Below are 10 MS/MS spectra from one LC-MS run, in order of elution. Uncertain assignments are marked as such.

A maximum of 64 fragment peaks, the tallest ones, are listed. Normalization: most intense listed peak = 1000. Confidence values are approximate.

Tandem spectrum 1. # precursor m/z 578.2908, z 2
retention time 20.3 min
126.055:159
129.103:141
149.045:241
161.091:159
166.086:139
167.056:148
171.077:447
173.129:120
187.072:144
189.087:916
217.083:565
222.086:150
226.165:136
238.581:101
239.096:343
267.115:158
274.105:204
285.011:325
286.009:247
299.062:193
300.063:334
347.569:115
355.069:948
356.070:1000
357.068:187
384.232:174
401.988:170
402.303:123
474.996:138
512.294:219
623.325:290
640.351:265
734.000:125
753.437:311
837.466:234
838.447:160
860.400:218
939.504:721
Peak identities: 226.165 y2, 384.232 y4, 512.294 y5, 640.351 y6, 753.437 y7, 939.504 y9, 217.083 b2, 274.105 b3, 623.325 y6-NH3, 189.087 a2
Rank 1: SEGELQQASAK[Label:13C(6)15N(2)]
Probability correct: 99%
Other candidates: none
Precursor mass error: +1.0 ppm
Explained intensity: 35%
Residues the ladder does not order: S1-E2, A8-S9, A10-K11

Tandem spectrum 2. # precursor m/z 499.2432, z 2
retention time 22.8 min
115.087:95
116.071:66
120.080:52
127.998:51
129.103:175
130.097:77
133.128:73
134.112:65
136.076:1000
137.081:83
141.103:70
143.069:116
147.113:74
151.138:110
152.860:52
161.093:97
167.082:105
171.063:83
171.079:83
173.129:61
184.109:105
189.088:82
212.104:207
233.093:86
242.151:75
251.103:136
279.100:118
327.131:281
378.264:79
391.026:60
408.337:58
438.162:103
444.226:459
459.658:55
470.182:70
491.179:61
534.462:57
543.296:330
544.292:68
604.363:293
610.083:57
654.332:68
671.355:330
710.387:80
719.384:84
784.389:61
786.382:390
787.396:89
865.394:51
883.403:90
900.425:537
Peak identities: 151.138 y1, 378.264 y3, 604.363 y5, 719.384 y6, 279.100 b2, 491.179 b4, 133.128 y1-H2O, 134.112 y1-NH3, 251.103 a2, 136.076 imm. Y, 137.081 imm. Y+i
Rank 1: YDDPEVQK[Label:2H(4)]
Probability correct: 70%
Other candidates: none

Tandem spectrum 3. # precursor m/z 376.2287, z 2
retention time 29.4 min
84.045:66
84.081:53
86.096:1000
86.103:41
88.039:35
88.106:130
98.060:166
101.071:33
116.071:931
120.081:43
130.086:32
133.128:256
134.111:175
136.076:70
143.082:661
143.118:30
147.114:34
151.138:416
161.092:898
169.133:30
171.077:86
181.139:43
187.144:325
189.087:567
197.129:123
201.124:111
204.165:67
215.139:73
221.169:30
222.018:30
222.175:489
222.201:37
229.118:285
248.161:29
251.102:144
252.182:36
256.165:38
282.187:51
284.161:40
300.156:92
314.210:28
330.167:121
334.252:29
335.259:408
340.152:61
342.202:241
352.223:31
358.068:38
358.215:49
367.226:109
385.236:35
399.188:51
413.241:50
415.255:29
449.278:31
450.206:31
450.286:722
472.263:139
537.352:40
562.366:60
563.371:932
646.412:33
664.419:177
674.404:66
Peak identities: 151.138 y1, 222.175 y2, 335.259 y3, 450.286 y4, 563.371 y5, 282.187 y5(2+), 664.419 y6, 189.087 b2, 133.128 y1-H2O, 134.111 y1-NH3, 204.165 y2-H2O, 646.412 y6-H2O, 171.077 b2-H2O, 284.161 b3-H2O, 399.188 b4-H2O, 161.092 a2, 367.226 prec-H2O(2+), 187.144 internal-TI-CO, 197.129 internal-TI-H2O, 201.124 internal-ID-CO, 215.139 internal-TI, 229.118 internal-ID, 300.156 internal-DLA, 330.167 internal-TID, 342.202 internal-IDL, 413.241 internal-IDLA, 86.096 imm. L/I, 88.039 imm. D
Rank 1: STIDLAK[Label:2H(4)]
Probability correct: 99%
Other candidates: none
Precursor mass error: +0.4 ppm
Explained intensity: 70%
Residues the ladder does not order: none

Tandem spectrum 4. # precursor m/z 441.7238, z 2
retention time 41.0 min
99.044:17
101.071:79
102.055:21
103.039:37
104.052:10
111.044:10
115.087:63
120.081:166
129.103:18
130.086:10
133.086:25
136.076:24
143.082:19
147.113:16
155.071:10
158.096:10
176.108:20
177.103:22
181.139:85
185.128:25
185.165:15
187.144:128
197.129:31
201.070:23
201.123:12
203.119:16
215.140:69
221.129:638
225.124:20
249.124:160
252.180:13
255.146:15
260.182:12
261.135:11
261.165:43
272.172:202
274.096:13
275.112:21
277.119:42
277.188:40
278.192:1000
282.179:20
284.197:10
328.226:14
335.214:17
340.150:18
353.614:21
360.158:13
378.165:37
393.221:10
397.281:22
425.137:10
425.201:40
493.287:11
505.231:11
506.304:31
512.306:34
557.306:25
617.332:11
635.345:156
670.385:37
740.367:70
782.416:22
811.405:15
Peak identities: 185.128 y1, 284.197 y2, 397.281 y3, 512.306 y4, 740.367 y5, 811.405 y6, 143.082 b2, 115.087 a2
Rank 1: AAC[+125.0477]DLVR[+10.0083]
Probability correct: 90%
Other candidates: none

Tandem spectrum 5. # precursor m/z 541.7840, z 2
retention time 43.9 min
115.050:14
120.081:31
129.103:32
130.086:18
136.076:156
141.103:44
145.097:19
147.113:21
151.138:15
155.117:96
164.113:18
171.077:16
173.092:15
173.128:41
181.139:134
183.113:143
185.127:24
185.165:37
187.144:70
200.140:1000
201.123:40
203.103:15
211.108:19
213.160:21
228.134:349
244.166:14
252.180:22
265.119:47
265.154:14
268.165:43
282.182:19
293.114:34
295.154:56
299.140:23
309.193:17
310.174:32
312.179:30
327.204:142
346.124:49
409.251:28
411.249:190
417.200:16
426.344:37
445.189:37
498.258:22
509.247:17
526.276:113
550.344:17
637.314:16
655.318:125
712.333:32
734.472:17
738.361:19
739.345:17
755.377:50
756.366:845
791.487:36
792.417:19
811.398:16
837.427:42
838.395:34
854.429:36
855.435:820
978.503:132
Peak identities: 181.139 y1, 312.179 y2, 411.249 y3, 526.276 y4, 655.318 y5, 756.366 y6, 855.435 y7, 228.134 b2, 327.204 b3, 164.113 y1-NH3, 295.154 y2-NH3, 509.247 y4-NH3, 637.314 y5-H2O, 738.361 y6-H2O, 739.345 y6-NH3, 837.427 y7-H2O, 211.108 b2-NH3, 309.193 b3-H2O, 310.174 b3-NH3, 200.140 a2, 173.128 internal-VT-CO, 183.113 internal-VT-H2O, 185.165 internal-LV-CO, 201.123 internal-VT, 213.160 internal-LV, 346.124 internal-TED
Rank 1: NLVTEDVMR[Label:13C(6)]
Probability correct: 99%
Other candidates: none
Precursor mass error: +0.1 ppm
Explained intensity: 76%
Residues the ladder does not order: N1-L2

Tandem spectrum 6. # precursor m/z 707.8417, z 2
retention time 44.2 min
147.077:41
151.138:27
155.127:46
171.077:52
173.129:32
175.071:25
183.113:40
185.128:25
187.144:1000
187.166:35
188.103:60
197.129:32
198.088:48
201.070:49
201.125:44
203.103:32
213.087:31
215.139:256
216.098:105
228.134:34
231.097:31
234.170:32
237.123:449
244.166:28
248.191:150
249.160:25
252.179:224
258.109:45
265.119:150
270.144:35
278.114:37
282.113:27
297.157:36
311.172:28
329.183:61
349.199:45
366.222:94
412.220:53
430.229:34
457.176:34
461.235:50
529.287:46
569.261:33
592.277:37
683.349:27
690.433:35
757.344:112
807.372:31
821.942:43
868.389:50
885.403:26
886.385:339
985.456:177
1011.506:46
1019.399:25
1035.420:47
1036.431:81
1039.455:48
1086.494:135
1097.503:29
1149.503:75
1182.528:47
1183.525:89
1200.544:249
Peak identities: 155.127 y1, 252.179 y2, 366.222 y3, 529.287 y4, 757.344 y5, 985.456 y7, 1086.494 y8, 1200.544 y9, 215.139 b2, 329.183 b3, 430.229 b4, 234.170 y2-H2O, 349.199 y3-NH3, 1182.528 y9-H2O, 1183.525 y9-NH3, 197.129 b2-H2O, 311.172 b3-H2O, 412.220 b4-H2O, 868.389 b7-H2O, 187.144 a2, 173.129 internal-TV-CO, 183.113 internal-TV-H2O, 188.103 internal-NT-CO, 198.088 internal-NT-H2O, 201.125 internal-TV, 216.098 internal-NT, 228.134 internal-LN, 278.114 internal-YN, 457.176 internal-VEC[+125.0477]
Rank 1: TLNTVEC[+125.0477]YNPK[+8.0142]
Probability correct: 90%
Other candidates: none

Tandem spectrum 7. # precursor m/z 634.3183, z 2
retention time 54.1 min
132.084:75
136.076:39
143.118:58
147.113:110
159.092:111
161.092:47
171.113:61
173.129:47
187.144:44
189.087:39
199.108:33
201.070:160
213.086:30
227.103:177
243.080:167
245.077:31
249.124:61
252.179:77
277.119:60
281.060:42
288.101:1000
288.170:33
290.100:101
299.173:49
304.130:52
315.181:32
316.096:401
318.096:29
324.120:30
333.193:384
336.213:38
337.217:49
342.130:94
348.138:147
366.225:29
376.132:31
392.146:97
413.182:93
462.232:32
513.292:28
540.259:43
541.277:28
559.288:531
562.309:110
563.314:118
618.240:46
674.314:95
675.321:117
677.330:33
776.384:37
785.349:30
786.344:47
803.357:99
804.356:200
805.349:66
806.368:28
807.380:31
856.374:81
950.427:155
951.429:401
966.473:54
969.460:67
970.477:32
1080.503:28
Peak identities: 252.179 y2, 366.225 y3, 513.292 y4, 856.374 y6, 969.460 y7, 171.113 b2, 299.173 b3, 1080.503 y8-NH3, 540.259 y8-H2O(2+), 143.118 a2
Rank 1: VAQLC[+125.0477]DFNPK[+8.0142]
Probability correct: 55%
Other candidates: none

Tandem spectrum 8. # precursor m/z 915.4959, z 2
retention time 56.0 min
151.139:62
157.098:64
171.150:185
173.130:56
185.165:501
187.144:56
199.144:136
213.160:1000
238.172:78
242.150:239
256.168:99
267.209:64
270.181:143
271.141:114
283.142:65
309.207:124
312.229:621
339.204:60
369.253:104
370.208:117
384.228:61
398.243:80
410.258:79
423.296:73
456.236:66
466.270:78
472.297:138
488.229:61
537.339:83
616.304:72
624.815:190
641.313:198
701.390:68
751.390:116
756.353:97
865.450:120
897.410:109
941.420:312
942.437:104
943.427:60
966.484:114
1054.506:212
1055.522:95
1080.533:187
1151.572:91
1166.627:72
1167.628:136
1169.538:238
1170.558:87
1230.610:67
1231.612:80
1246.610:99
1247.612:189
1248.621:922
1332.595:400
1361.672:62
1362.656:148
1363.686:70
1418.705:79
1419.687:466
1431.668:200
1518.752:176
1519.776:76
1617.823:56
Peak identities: 151.139 y1, 238.172 y2, 309.207 y3, 410.258 y4, 751.390 y6, 865.450 y7, 966.484 y8, 1080.533 y9, 1151.572 y10, 1248.621 y11, 624.815 y11(2+), 1362.656 y12, 1419.687 y13, 1518.752 y14, 1617.823 y15, 213.160 b2, 312.229 b3, 1230.610 y11-H2O, 1231.612 y11-NH3, 616.304 y11-NH3(2+), 185.165 a2, 157.098 internal-VG, 171.150 internal-VV-CO, 199.144 internal-VV, 256.168 internal-VVG, 271.141 internal-VGN, 283.142 internal-NPA, 369.253 internal-IVVG, 370.208 internal-VVGN
Rank 1: VIVVGNPANTNC[+125.0477]LTASK[+4.0251]
Probability correct: 90%
Other candidates: none

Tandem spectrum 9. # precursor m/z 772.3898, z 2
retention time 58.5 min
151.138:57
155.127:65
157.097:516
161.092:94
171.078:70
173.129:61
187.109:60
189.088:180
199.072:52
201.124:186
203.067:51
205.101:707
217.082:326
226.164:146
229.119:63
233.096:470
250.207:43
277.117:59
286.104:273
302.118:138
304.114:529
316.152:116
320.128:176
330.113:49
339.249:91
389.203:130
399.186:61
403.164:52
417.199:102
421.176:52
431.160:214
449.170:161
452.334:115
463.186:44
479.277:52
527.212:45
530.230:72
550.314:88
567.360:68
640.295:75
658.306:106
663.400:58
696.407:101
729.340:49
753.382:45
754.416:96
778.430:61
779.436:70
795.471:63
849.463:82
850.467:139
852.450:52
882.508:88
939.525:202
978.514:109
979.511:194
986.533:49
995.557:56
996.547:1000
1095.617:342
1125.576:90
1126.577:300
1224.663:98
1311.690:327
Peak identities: 155.127 y1, 226.164 y2, 339.249 y3, 452.334 y4, 567.360 y5, 696.407 y6, 795.471 y7, 882.508 y8, 939.525 y9, 996.547 y10, 1095.617 y11, 1224.663 y12, 1311.690 y13, 233.096 b2, 320.128 b3, 449.170 b4, 302.118 b3-H2O, 431.160 b4-H2O, 530.230 b5-H2O, 205.101 a2, 421.176 a4, 157.097 internal-VG, 187.109 internal-SV, 189.088 internal-SE-CO, 199.072 internal-SE-H2O, 201.124 internal-EV-CO, 217.082 internal-SE, 229.119 internal-EV, 316.152 internal-SEV
Rank 1: TMSEVGGSVEDLIAK[Label:13C(6)15N(2)]
Probability correct: 99%
Other candidates: none
Precursor mass error: -2.6 ppm
Explained intensity: 64%
Residues the ladder does not order: T1-M2

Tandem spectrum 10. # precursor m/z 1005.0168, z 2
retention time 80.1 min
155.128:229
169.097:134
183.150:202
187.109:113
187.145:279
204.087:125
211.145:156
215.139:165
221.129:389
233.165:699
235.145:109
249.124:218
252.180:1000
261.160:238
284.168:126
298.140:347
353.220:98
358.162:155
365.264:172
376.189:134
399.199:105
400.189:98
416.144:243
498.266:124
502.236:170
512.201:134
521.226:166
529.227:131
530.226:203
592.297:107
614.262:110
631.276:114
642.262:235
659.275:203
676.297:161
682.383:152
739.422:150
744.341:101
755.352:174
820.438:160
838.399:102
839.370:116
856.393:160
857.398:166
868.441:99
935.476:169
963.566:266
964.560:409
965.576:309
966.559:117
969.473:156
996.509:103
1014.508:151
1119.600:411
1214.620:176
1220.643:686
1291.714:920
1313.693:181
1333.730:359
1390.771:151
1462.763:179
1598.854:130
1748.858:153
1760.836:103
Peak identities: 155.128 y1, 252.180 y2, 365.264 y3, 935.476 y7, 1119.600 y9, 1220.643 y10, 1333.730 y11, 1462.763 y12, 1748.858 y15, 261.160 b2, 376.189 b3, 676.297 b6, 530.226 b5-NH3, 659.275 b6-NH3, 233.165 a2, 996.509 prec-NH3(2+), 416.144 internal-DGNE
Rank 1: FLDGNELTLADC[+125.0477]NLLPK[+8.0142]
Probability correct: 90%
Other candidates: none

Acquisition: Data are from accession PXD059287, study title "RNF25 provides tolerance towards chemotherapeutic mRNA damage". organism=Homo sapiens. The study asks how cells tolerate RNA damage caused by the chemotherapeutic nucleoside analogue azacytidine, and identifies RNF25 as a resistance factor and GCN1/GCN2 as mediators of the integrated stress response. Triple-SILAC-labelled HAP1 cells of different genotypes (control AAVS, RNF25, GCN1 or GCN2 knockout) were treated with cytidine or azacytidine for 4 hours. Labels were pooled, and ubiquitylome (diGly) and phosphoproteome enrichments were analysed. Recorded for this sample: strain: HAP1; material: cells; dose: 5 µM; time: 4 hours; extract: diGly (ubiquitin remnant) peptide enrichment. Proteolysis was carried out with trypsin. Mass spectrometer: Q Exactive Plus. Fragmentation method: HCD.